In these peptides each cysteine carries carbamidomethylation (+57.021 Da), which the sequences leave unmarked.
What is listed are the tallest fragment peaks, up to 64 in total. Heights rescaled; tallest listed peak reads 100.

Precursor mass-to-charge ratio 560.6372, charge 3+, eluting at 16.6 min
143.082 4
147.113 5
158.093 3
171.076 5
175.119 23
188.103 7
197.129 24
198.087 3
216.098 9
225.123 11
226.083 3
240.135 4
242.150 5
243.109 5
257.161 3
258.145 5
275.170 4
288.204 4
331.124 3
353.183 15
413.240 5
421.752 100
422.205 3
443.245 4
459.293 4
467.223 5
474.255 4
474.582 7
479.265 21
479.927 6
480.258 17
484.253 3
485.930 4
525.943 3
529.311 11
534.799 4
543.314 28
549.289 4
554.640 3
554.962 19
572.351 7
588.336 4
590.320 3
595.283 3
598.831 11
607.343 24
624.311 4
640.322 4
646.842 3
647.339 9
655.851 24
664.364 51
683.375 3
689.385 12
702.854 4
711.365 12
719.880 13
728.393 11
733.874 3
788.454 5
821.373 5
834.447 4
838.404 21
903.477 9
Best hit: [-17.0265]-QLQNQKDNRGNIIR (99%)
Chemical formula: C69H118N26O23
Theoretical neutral mass: 1678.8863 Da
Bonds covered: 9 of 13
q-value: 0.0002
Measured neutral mass: 1678.890 Da
Assigned peaks:
y1 175.119
y2 288.204
y5 572.351
y7^2 421.752
y8^2 479.265
y9^2 543.314
y10^2 607.343
y11^2 664.364
y11^3 443.245
y12^2 728.393
y12^3 485.930
b2 225.123
b3 353.183
b4 467.223
b5 595.283
b7 838.404
y1-17 158.093
y7-17^2 413.240
y9-17^2 534.799
y10-17^2 598.831
y11-17^2 655.851
y12-17^2 719.880
b7-17 821.373
a2 197.129
precursor-17^3 554.962
int LQ 242.150
int QN 243.109
int QK 257.161
int LQNQ 484.253

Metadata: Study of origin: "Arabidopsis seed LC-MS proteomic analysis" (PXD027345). The sample under study is from Arabidopsis thaliana. Sample conditions: strain: Columbia-0; material: germinating seeds; genotype: wild type; extract: total protein, chloroform/methanol precipitation, tryptic digest. Digestion was done with trypsin. The mass spectrometer used was Q Exactive HF, with HCD as the fragmentation method.